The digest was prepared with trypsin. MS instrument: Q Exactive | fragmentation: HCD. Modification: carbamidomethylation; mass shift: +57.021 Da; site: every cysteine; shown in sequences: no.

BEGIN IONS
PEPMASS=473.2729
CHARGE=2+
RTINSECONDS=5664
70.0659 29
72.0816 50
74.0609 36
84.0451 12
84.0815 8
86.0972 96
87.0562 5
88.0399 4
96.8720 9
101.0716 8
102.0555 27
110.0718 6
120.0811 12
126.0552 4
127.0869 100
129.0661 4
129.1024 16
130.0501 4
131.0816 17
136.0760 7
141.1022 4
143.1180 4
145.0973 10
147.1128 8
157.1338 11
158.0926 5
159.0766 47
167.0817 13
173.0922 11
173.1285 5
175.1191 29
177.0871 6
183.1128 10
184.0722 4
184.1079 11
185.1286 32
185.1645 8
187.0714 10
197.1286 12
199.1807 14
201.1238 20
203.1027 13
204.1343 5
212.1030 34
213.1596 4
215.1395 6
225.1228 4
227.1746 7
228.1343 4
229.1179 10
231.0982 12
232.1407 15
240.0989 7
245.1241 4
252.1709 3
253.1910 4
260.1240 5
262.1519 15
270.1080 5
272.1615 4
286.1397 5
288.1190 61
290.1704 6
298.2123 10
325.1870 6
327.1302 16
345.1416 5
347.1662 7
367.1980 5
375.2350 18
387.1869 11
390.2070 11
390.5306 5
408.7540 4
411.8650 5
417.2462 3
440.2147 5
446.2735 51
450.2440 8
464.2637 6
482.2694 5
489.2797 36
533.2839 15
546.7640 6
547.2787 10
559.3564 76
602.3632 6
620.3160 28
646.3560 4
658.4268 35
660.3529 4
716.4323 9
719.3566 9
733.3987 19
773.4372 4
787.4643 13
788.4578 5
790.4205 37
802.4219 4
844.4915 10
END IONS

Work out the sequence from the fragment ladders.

The precursor appears at m/z 473.2729 with charge 2+; its neutral mass is 944.531 Da.

y series, C-terminal end first, starting from the mass of water plus a proton (19.018):
y1 175.1191: +156.1013 = R
y2 262.1519: +87.0328 = S
y3 375.2350: +113.0831 = L/I
y4 446.2735: +71.0385 = A
y5 559.3564: +113.0829 = L/I
y6 658.4268: +99.0704 = V
y7 787.4643: +129.0375 = E
y8 844.4915: +57.0272 = G
Spacing between the final y ion and MH+: 101.05 = T

Stepping through the b ions from the N-terminus, beginning from a proton (1.007):
b2 159.0766: +158.0693 = a gap, perhaps A + S, or G + T
b3 288.1190: +129.0424 = E
b4 387.1869: +99.0679 = V

Assigned peptide TGEVLAISR, theoretical mass 944.529 Da. The mass differences alone cannot distinguish L from I.

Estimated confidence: 99%
Marked peaks: 72.08 -> V immonium, 74.06 -> a1, 84.05 -> E-H2O immonium, 86.10 -> L/I immonium, 102.06 -> E immonium, 131.08 -> a2, 157.13 -> internal LA-CO, 158.09 -> y1-NH3, 159.08 -> b2, 173.13 -> internal IS-CO, 175.12 -> y1, 183.11 -> internal IS-H2O, 185.13 -> internal LA, 185.16 -> internal VL-CO, 187.07 -> internal GE, 201.12 -> internal IS, 213.16 -> internal VL, 229.12 -> internal EV, 245.12 -> y2-NH3, 260.12 -> a3, 262.15 -> y2, 270.11 -> b3-H2O, 272.16 -> internal AIS, 286.14 -> internal GEV, 288.12 -> b3, 298.21 -> internal LAI, 375.24 -> y3, 387.19 -> b4, 446.27 -> y4, 464.26 -> precursor-H2O++, 559.36 -> y5, 658.43 -> y6, 787.46 -> y7, 844.49 -> y8